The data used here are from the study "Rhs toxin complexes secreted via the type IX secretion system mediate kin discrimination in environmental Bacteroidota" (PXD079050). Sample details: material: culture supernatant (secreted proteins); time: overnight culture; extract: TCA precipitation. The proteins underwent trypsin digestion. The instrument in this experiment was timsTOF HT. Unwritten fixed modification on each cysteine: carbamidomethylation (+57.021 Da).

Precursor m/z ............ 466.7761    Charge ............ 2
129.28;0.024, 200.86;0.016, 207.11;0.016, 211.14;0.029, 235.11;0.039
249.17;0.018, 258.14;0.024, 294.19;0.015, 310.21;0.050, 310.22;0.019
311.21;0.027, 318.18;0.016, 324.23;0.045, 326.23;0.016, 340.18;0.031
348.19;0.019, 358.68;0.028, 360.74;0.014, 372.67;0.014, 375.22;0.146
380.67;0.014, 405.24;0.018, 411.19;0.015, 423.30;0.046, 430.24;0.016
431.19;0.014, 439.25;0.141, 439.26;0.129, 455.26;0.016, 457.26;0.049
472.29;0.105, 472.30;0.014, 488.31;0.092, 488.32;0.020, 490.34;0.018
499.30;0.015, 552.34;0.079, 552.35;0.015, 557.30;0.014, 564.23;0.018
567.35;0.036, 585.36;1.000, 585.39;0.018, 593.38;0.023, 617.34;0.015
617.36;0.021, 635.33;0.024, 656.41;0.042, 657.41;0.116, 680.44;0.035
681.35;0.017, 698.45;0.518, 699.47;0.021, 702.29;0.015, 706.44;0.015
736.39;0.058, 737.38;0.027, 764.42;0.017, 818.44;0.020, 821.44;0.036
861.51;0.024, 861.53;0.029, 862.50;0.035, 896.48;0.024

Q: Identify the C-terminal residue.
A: Lysine, written K.

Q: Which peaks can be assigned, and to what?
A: 375.22 [y3+ +VEK], 488.31 [y4+ +L], 585.36 [y5+ +P], 698.45 [y6+ +L], 861.51 [y7+ +Y], 235.11 [b2+ +AY], 348.19 [b3+ +L], 258.14 [y2-H2O+], 567.35 [y5-H2O+], 680.44 [y6-H2O+], 207.11 [a2+], 211.14 [internal LP], 310.21 [internal PLV], 324.23 [internal LPL], 423.30 [internal LPLV], 439.25 [internal PLVE]

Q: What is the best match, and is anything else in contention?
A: AYLPLVEK
P(correct): 0.99
Next best: none close

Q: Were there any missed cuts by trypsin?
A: Zero missed sites.

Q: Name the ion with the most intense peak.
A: m/z 585.36 corresponds to y5+, i.e. the last 5 residues (PLVEK), charge 1+.

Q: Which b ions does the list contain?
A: b2 and b3.

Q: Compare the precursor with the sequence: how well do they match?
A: The computed m/z is 466.7762; the error is therefore -0.2 ppm.